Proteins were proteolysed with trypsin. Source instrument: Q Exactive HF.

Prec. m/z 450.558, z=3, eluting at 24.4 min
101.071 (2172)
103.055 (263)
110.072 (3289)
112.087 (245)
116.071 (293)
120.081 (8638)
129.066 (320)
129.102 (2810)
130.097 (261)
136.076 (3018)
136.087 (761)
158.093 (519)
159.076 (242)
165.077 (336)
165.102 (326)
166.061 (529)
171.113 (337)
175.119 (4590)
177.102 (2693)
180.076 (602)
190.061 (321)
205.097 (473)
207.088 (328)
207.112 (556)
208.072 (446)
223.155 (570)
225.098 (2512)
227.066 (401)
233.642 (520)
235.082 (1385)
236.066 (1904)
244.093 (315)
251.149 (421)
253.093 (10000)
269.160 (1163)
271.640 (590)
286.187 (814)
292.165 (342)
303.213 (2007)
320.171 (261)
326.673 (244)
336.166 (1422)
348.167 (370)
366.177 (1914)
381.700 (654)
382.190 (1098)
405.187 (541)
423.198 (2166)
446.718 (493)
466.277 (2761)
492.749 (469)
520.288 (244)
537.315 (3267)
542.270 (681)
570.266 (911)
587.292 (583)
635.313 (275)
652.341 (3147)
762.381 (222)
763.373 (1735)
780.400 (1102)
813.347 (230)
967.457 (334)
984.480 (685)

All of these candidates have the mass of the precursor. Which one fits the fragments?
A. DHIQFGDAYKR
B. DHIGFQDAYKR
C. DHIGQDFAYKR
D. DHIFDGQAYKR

Choice B (DHIGFQDAYKR).

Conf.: 0.99
What each peak is: y1+ 175.119, y2+ 303.213, y3+ 466.277, y3++ 233.642, y4+ 537.315, y4++ 269.160, y5+ 652.341, y5++ 326.673, y6+ 780.400, y8+ 984.480, y8++ 492.749, b2+ 253.093, b3+ 366.177, b4+ 423.198, b5+ 570.266, b7+ 813.347, y1-NH3+ 158.093, y2-NH3+ 286.187, y4-NH3+ 520.288, y5-NH3+ 635.313, y6-H2O+ 762.381, y6-NH3+ 763.373, y6-H2O++ 381.700, y6-NH3++ 382.190, y8-NH3+ 967.457, b2-H2O+ 235.082, b3-H2O+ 348.167, b4-H2O+ 405.187, a2+ 225.098, a5+ 542.270, internal-IG 171.113, internal-GF-CO 177.102, internal-GF 205.097, internal-HI-CO 223.155, internal-QD 244.093, internal-HI 251.149, internal-YK 292.165, imm Q 101.071, imm H 110.072, imm R-NH3 112.087, imm F 120.081, imm Y 136.076